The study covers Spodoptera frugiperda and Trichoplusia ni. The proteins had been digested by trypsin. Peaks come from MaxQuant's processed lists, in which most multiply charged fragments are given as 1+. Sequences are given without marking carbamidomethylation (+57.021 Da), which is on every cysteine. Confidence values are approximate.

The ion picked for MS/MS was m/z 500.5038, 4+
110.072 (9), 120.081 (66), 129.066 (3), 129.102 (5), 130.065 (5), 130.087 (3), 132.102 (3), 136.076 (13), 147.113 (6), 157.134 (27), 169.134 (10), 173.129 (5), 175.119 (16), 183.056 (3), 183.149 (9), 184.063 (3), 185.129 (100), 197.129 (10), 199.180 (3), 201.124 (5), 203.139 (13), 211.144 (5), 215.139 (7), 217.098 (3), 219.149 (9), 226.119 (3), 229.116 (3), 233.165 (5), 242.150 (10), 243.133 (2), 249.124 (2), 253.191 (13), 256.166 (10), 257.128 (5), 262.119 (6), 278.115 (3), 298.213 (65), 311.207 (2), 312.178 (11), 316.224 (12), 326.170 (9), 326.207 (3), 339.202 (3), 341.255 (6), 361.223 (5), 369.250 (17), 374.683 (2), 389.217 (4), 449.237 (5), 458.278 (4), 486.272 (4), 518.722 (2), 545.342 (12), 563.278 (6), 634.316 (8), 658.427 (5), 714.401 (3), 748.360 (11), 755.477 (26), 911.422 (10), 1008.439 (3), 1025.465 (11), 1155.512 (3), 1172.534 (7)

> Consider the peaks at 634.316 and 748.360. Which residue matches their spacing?
The gap is 114.044, which matches asparagine (N), residue mass 114.043.

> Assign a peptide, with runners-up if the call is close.
AGLFPVELFNYNANHHR
Conf.: 99%

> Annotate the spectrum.
imm(H) = 110.072 | imm(F) = 120.081 | b2 = 129.066 | imm(Y) = 136.076 | y1 = 175.119 | b3 = 242.150 | y2 = 312.178 | internal-PVE = 326.170 | a4 = 361.223 | y6++ = 374.683 | b4 = 389.217 | y3 = 449.237 | a5 = 458.278 | b5 = 486.272 | y4 = 563.278 | y5 = 634.316 | y6 = 748.360 | y7 = 911.422 | y8-NH3 = 1008.439 | y8 = 1025.465 | y9-NH3 = 1155.512 | y9 = 1172.534